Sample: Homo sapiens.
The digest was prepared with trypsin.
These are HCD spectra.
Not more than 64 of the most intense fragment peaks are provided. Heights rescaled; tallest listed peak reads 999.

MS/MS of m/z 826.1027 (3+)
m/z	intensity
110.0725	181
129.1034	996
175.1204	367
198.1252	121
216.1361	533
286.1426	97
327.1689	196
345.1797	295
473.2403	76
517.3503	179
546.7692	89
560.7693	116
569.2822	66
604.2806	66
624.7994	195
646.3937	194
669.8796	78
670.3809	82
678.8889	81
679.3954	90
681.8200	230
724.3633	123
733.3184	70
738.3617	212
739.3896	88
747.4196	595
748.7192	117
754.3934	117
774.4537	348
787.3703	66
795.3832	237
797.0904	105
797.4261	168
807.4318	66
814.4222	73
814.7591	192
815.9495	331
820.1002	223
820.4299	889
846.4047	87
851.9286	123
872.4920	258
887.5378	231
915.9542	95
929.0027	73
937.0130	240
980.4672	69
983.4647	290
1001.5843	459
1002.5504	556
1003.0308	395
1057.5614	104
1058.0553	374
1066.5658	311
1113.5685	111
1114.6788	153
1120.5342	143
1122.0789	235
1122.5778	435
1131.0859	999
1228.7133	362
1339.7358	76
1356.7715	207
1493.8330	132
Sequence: SKEQMELHHQNLNLQETLKR (prob. 0.99)
Modified residues: none; Elemental formula: C104H174N34O34S; Calculated mass: 2475.2652 Da; Precursor error: +8.5 ppm; Intensity explained: 78%; Source protein: Oxidized low-density lipoprotein receptor 1 (OLR1, P78380); Position in protein: 117-136; Species: Homo sapiens
Ion assignments: immonium H = 110.07, y1 = 175.12, b2-H2O = 198.13, b2 = 216.14, b3-H2O = 327.17, b3 = 345.18, b4 = 473.24, y4 = 517.35, b9++ = 560.77, b5 = 604.28, b10++ = 624.80, y5 = 646.39, y11-H2O++ = 669.88, y11-NH3++ = 670.38, y11++ = 678.89, y11++ 13C = 679.40, b11++ = 681.82, b6 = 733.32, b12++ = 738.36, y12++ = 747.42, y18+++ = 754.39, y6 = 774.45, b13++ = 795.38, y19+++ = 797.09, y19+++ 13C = 797.43, y13-NH3++ = 807.43, y13++ = 815.95, parent-H2O+++ = 820.10, parent-NH3+++ = 820.43, b7 = 846.40, b14++ = 851.93, y14++ = 872.49, y7 = 887.54, b15++ = 915.95, y15++ = 937.01, b8 = 983.46, y8 = 1001.58, y17-H2O++ = 1057.56, y17-NH3++ = 1058.06, y17++ = 1066.57, b9 = 1120.53, y18-H2O++ = 1122.08, y18-NH3++ = 1122.58, y18++ = 1131.09, y10 = 1228.71, y11-NH3 = 1339.74, y11 = 1356.77, y12 = 1493.83